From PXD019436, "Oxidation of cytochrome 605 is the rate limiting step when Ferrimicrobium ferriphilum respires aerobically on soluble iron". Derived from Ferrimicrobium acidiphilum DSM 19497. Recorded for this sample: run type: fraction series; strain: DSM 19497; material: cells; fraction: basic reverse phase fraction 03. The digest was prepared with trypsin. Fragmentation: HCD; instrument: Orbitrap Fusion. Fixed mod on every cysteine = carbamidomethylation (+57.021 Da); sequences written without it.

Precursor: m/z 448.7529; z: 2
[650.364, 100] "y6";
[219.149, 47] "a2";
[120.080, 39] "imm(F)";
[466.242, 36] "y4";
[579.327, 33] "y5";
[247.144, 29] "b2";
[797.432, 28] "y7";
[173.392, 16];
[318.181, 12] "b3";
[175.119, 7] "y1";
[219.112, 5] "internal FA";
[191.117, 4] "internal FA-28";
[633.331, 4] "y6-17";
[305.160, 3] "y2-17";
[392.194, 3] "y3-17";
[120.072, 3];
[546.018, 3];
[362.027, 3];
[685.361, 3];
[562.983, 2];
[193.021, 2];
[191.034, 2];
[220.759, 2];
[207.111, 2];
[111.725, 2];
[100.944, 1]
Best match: VFALGSFR
Estimated confidence: 99%
Modifications: none; Elemental formula: C43H65N11O10; Theoretical neutral mass: 895.4916 Da; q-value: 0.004; Neutral mass: 895.491 Da; Cleavage: one end was not made by the enzyme; Stretches of unproven order: G5-F7